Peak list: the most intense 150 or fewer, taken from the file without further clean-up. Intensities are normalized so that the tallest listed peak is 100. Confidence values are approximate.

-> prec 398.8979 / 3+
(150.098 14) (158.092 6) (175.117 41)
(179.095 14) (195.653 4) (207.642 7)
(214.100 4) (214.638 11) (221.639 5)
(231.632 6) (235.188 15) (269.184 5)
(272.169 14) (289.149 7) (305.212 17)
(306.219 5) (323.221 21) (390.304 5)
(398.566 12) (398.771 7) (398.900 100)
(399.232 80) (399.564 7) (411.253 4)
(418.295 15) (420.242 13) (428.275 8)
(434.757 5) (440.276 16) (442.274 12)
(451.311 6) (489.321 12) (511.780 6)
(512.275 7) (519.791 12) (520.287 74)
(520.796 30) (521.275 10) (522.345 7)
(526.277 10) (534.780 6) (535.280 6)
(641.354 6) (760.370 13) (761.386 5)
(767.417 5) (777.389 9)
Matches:
1) [+304.2071]-IAYDRPR | good
Mods: a TMTpro tag on the N-terminus
Formula: C47[13C]7H88N14[15N]2O14
Mass error: -10.3 ppm
Matched intensity: 47%
Bond coverage: 4 of 6
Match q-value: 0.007
Annotation: 175.117 y1, 272.169 y2, 428.275 y3, 214.638 y3^2+, 777.389 y6, 418.295 b1, 767.417 b4, 158.092 y1-17, 760.370 y6-17, 390.304 a1, 398.900 precursor^3+, 305.212 tag ion, 399.232 precursor^3+ isotope, 399.564 precursor^3+ 2nd isotope

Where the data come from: Species in the dataset: Homo sapiens and Bos taurus. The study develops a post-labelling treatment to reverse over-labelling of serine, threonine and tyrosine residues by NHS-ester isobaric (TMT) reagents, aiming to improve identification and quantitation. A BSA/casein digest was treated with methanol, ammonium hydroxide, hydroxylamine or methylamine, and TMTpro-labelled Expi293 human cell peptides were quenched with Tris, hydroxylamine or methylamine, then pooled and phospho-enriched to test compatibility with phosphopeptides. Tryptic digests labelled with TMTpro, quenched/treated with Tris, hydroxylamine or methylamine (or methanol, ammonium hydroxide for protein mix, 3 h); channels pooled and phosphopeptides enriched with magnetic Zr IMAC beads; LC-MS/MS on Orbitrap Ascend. The sample: strain: Expi293; material: cell line tryptic peptides; treatment: Tris quench. The enzyme used for digestion was trypsin. How were the spectra acquired? On Orbitrap Ascend, using HCD.